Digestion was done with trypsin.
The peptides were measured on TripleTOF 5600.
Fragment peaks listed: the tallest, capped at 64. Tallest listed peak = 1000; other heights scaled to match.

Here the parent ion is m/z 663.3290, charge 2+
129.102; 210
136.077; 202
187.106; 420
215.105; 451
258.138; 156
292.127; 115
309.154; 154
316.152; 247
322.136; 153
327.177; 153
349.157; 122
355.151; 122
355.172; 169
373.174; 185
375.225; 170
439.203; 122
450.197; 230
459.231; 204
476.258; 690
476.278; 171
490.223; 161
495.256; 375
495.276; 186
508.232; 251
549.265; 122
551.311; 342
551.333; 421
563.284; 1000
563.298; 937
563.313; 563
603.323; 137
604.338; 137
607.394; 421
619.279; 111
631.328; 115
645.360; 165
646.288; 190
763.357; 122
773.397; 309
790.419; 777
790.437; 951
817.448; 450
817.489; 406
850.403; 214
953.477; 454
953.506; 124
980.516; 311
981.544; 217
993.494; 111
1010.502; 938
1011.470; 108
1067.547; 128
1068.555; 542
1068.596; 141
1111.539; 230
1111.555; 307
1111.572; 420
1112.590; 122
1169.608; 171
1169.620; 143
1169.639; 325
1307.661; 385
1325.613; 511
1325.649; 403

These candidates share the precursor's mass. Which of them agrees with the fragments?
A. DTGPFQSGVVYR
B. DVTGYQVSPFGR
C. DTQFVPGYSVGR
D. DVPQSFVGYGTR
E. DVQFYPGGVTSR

Answer B: DVTGYQVSPFGR. The b and y ions that match come to 1 for A, 11 for B, 0 for C, 3 for D and 3 for E.

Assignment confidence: 0.99
Annotated peaks:
476.258,y4
563.298,y5
790.419,y7
953.477,y8
1010.502,y9
1111.555,y10
215.105,b2
316.152,b3
373.174,b4
763.357,b7
850.403,b8
459.231,y4-NH3
773.397,y7-NH3
993.494,y9-NH3
646.288,b6-H2O
187.106,a2
1325.649,precursor
450.197,internal TGYQ
136.077,Imm-Y